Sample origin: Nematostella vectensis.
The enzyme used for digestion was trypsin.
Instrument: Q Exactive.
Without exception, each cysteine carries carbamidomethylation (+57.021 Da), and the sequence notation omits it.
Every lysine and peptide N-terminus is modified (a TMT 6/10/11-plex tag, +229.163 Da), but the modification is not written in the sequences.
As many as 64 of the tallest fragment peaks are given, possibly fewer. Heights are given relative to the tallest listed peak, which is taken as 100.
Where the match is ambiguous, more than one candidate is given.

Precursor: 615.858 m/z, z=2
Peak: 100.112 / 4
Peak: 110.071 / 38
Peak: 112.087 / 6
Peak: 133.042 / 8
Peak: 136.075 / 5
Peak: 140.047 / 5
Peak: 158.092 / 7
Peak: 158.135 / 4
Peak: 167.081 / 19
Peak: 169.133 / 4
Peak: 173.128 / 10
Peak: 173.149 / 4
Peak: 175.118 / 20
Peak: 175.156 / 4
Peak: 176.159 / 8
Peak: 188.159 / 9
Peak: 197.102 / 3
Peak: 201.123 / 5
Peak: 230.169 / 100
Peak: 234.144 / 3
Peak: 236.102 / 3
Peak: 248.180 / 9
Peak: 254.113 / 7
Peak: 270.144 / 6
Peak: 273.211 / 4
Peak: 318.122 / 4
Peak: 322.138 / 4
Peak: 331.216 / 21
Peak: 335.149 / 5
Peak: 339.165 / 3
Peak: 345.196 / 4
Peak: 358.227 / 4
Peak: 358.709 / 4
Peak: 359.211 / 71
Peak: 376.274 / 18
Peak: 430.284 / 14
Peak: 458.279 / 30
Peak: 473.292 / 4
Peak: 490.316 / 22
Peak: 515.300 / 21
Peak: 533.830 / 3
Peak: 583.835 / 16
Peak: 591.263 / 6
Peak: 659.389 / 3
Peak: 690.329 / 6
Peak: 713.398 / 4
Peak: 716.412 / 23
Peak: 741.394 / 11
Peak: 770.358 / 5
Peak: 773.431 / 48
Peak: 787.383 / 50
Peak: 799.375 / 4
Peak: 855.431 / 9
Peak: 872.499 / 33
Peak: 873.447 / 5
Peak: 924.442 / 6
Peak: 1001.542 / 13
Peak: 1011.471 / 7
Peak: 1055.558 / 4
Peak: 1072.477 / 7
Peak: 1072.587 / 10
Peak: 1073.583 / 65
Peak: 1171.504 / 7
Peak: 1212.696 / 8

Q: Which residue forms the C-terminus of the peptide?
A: K (lysine).

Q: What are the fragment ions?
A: 230.17 [whole tag] | 331.22 [a_1] | 358.71 [y_4(2+)] | 359.21 [b_1] | 376.27 [y_1] | 430.28 [a_2] | 458.28 [b_2] | 473.29 [y_2-NH3] | 490.32 [y_2] | 515.30 [b_3] | 713.40 [a_5] | 716.41 [y_4] | 741.39 [b_5] | 773.43 [y_5] | 855.43 [b_6] | 872.50 [y_6]

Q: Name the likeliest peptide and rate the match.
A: EVGPENK [98%]

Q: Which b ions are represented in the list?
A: b1, b2, b3, b5 and b6.